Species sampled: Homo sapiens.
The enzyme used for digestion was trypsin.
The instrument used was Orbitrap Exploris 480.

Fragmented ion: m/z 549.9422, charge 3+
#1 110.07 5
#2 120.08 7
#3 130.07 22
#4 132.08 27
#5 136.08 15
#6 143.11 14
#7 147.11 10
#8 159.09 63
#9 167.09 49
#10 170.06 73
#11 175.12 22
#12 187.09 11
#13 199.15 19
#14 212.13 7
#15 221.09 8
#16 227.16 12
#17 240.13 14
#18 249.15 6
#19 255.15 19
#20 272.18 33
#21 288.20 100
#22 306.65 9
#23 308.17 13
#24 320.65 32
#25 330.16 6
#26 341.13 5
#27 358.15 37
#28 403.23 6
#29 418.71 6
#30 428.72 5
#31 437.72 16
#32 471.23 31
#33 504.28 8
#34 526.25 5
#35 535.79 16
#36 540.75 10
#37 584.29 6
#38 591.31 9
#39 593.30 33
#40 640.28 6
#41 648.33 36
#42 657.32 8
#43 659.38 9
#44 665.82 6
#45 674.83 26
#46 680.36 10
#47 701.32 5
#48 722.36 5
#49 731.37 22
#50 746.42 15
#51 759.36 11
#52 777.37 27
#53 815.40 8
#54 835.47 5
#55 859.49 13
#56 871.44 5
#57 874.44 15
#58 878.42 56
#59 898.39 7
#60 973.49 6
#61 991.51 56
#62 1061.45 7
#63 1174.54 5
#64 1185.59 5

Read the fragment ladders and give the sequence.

Neutral precursor mass: 1646.805 Da, from m/z 549.9422 at charge 3+.

y series | from C-terminus | start H2O + H+ (19.018):
y1 175.12: +156.10 = R
y2 288.20: +113.08 = L/I
y3 403.23: +115.03 = D
y4 504.28: +101.05 = T
y5 591.31: +87.03 = S
y6 648.33: +57.02 = G
y7 777.37: +129.04 = E
y8 878.42: +101.05 = T
y9 991.51: +113.09 = L/I
y10 1185.59: +194.08 = H(+57.02)
Subtract the last y ion from the whole peptide (MH+): 462.22 = an unassigned stretch

With a proton (1.007) as the starting point, the b ladder from the N-terminus reads:
b(n) 657.32: +656.31 = an unassigned stretch
b(n) 871.44: +214.12 = tentatively L/I + T, order unknown

Putting the steps together: [462.22 Da]H[+57.0215]LTEGSTDLR. This is not a full sequence. Read L as L or I.

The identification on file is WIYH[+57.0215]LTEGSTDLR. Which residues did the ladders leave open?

462.22: WIY, 462.227 by calculation
The peptide's calculated mass is 1646.805 Da.

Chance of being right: 0.90
Peak annotations: {"imm H": 110.07, "imm Y": 136.08, "imm W": 159.09, "y1+": 175.12, "a2+": 272.18, "y2+": 288.20, "H[+57.0215]L internal": 308.17, "YH[+57.0215]-CO internal": 330.16, "YH[+57.0215] internal": 358.15, "y3+": 403.23, "IYH[+57.0215] internal": 471.23, "y4+": 504.28, "y10-H2O++": 584.29, "y5+": 591.31, "y10++": 593.30, "y6+": 648.33, "b4+": 657.32, "y11-H2O++": 665.82, "y11++": 674.83, "y12-H2O++": 722.36, "y12++": 731.37, "y7-H2O+": 759.36, "y7+": 777.37, "b6+": 871.44, "y8+": 878.42, "y9-H2O+": 973.49, "y9+": 991.51, "y10+": 1185.59}